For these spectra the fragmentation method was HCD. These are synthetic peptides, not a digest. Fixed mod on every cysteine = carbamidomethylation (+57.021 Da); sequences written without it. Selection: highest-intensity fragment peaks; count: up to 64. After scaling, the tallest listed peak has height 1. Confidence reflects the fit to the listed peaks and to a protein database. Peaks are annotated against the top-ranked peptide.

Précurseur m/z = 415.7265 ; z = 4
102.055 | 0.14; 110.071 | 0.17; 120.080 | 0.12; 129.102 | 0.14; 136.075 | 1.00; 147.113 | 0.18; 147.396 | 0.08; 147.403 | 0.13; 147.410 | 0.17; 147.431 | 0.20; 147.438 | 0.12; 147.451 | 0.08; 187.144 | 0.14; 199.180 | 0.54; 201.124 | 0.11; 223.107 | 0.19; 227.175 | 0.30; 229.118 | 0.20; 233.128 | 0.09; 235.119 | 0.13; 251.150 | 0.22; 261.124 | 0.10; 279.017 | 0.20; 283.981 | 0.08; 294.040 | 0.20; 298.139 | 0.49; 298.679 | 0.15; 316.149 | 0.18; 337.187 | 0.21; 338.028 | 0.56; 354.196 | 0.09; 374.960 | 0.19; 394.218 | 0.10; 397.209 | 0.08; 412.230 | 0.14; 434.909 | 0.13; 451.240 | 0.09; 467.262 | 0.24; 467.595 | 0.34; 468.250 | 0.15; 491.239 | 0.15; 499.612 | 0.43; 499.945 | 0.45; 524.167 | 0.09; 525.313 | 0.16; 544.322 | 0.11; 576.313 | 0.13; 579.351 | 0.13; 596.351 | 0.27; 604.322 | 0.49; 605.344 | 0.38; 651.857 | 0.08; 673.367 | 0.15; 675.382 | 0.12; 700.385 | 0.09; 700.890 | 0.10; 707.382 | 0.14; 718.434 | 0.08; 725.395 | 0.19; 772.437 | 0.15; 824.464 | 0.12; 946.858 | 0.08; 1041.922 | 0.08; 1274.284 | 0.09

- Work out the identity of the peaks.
  147.113 -> y1 +K; 412.230 -> y3 +QH; 525.313 -> y4 +I; 596.351 -> y5 +A; 298.679 -> y5++; 725.395 -> y6 +E; 824.464 -> y7 +V; 651.857 -> y11++; 434.909 -> y11+++; 700.385 -> y12++ +P; 467.262 -> y12+++; 499.612 -> y13+++ +P; 374.960 -> y13++++; 261.124 -> b2 +YP; 707.382 -> b6; 354.196 -> b6++; 468.250 -> b8++ +EV; 129.102 -> y1-H2O; 394.218 -> y3-H2O; 233.128 -> a2; 544.322 -> internal-PPHLV; 576.313 -> internal-PHLVE; 673.367 -> internal-PPHLVE; 675.382 -> internal-PHLVEV; 102.055 -> imm E; 110.071 -> imm H; 136.075 -> imm Y; 467.595 -> y12+++ isotope; 499.945 -> y13+++ isotope; 700.890 -> y12++ isotope

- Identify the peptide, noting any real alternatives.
  YPPHLVEVEAIQHK
Probability: 0.99